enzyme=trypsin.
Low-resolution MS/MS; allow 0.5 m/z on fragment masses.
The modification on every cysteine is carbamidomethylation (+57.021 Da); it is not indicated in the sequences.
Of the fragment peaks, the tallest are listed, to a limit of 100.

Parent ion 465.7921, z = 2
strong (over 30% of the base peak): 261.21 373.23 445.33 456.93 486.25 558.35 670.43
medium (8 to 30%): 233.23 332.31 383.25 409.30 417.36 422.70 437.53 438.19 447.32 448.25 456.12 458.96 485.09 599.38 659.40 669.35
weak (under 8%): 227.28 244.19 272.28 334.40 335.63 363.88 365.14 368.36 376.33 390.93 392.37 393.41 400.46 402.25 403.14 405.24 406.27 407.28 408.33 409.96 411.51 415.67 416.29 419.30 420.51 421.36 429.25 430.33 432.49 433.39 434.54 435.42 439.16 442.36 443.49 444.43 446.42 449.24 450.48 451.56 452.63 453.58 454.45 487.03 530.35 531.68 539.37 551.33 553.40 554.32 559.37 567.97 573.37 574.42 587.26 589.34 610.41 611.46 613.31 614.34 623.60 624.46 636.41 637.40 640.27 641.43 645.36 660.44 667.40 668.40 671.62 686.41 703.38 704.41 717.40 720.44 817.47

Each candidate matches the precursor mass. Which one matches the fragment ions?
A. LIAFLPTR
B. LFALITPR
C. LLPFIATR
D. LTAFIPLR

Answer: B

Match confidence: almost certain, 99%
Peak identities: 670.43 = y6; 486.25 = y4; 373.23 = y3; 558.35 = b5; 445.33 = b4; 261.21 = b2; 456.93 = p-H2O^2; 233.23 = a2; 599.38 = y5; 332.31 = b3; 409.30 = y7^2; 659.40 = b6; 272.28 = y2; 559.37 = b5+i; 671.62 = y6+i; 817.47 = y7; 446.42 = b4+i; 641.43 = b6-H2O; 660.44 = b6+i